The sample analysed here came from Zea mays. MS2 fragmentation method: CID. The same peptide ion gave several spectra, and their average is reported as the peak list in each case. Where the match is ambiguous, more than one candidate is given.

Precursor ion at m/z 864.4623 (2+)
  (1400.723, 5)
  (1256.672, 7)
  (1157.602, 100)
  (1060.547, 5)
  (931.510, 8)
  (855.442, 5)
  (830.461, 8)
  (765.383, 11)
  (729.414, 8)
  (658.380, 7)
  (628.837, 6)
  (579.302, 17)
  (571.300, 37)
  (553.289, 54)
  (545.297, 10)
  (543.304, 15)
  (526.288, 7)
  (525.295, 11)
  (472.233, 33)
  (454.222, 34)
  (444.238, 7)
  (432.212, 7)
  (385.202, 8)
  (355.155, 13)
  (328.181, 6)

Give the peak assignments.
432.212 y3 +EQR
545.297 y4 +L
658.380 y5 +L
729.414 y6 +A
830.461 y7 +T
931.510 y8 +T
1060.547 y9 +E
1157.602 y10 +P
579.302 y10²⁺
1256.672 y11 +V
628.837 y11²⁺
1400.723 y13 +GS
765.383 y14²⁺ +E
328.181 b3 +VVE
385.202 b4 +G
472.233 b5 +S
571.300 b6 +V
454.222 b5-H2O
553.289 b6-H2O
444.238 a5
543.304 a6
855.442 p-H2O²⁺

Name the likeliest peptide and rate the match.
VVEGSVPETTALLEQR
Match confidence: 99%
Lower-ranked matches: none found

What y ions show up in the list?
y3, y4, y5, y6, y7, y8, y9, y10, y11, y13 and y14.

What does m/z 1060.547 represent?
The ion y9 gives the peak at m/z 1060.547; it corresponds to the last 9 residues (ETTALLEQR), charge 1+.

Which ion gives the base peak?
Ion y10 is the peak at m/z 1157.602: the last 10 residues (PETTALLEQR), charge 1+.

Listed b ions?
b3, b4, b5 and b6.